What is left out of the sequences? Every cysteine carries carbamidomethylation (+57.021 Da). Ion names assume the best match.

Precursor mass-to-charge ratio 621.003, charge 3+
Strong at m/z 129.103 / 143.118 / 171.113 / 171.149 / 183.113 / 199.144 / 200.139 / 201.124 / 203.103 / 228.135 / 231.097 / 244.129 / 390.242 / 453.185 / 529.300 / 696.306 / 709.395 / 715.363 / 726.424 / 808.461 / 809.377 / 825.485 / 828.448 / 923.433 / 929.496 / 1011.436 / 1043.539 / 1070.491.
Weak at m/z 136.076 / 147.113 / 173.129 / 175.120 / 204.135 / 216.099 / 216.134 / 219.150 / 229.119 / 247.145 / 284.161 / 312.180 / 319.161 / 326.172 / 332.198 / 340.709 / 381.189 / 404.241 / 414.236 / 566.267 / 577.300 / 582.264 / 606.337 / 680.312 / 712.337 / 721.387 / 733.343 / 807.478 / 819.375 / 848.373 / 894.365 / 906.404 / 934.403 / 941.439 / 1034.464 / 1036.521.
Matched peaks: 244.13 y_2 +PQ, 381.19 y_3 +H, 582.26 y_5 +NS, 696.31 y_6 +N, 923.43 y_8 +NI, 1036.52 y_9 +I, 228.14 b_2 +QV, 825.49 b_8, 906.40 y_8-NH3, 709.40 b_7-NH3, 807.48 b_8-H2O, 808.46 b_8-NH3, 404.24 b_8-H2O++, 200.14 a_2, 284.16 int(PSV), 453.19 int(NNSH)
Assignment: QVSKPSVVININNSHPQ
Certainty: confident
Intensity explained: 31%
Protein match: NADH-quinone oxidoreductase subunit A (nuoA, Q7N2I7)
Organism: Photorhabdus laumondii
Measured neutral mass: 1859.987 Da
Order not fixed by the main ion series: Q1-V2, S3-V8, N10-I11, N13-S14, P16-Q17

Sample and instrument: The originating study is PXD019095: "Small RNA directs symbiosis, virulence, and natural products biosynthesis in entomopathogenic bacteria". Taxon: Photorhabdus laumondii. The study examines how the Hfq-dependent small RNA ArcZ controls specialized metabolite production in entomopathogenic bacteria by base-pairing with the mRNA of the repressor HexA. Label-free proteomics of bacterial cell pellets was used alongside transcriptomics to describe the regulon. Digestion protease: trypsin. Acquisition instrument: Q Exactive.